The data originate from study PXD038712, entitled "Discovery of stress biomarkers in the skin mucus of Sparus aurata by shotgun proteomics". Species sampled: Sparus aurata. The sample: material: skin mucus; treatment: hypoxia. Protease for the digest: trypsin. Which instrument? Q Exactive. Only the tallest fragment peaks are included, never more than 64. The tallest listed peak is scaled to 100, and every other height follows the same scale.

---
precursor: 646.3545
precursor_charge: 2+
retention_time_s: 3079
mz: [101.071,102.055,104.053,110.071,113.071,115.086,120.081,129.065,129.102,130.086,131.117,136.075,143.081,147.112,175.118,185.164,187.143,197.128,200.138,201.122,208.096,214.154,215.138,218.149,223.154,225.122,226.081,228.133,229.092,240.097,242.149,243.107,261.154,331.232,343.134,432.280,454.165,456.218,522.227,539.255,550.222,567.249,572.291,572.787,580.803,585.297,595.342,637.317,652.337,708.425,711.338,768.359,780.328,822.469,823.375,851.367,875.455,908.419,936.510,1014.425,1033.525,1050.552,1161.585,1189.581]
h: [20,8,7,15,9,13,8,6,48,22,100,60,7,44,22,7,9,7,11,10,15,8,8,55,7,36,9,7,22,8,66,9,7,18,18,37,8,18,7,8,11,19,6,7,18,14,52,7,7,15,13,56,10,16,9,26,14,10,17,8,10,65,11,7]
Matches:
1. LQNNNIYTIAK [99%]
Modified residues: none
Theoretical neutral mass: 1290.6932 Da
Bonds covered: 9 of 10
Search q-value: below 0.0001
From protein: AP complex subunit beta (AP2B1, A0A671WDN0)
Species: Sparus aurata
Precursor neutral mass: 1290.694 Da
What each peak is: 147.11 is y1 | 218.15 is y2 | 331.23 is y3 | 432.28 is y4 | 595.34 is y5 | 708.43 is y6 | 822.47 is y7 | 936.51 is y8 | 1050.55 is y9 | 242.15 is b2 | 129.10 is y1-H2O | 130.09 is y1-NH3 | 200.14 is y2-H2O | 201.12 is y2-NH3 | 1033.53 is y9-NH3 | 1161.59 is y10-NH3 | 580.80 is y10-H2O²⁺ | 225.12 is b2-NH3 | 567.25 is b5-NH3 | 214.15 is a2 | 187.14 is internal TI-CO | 197.13 is internal TI-H2O | 215.14 is internal TI | 228.13 is internal NI | 229.09 is internal NN | 243.11 is internal QN | 343.13 is internal NNN | 456.22 is internal NNNI | 101.07 is imm Q | 136.08 is imm Y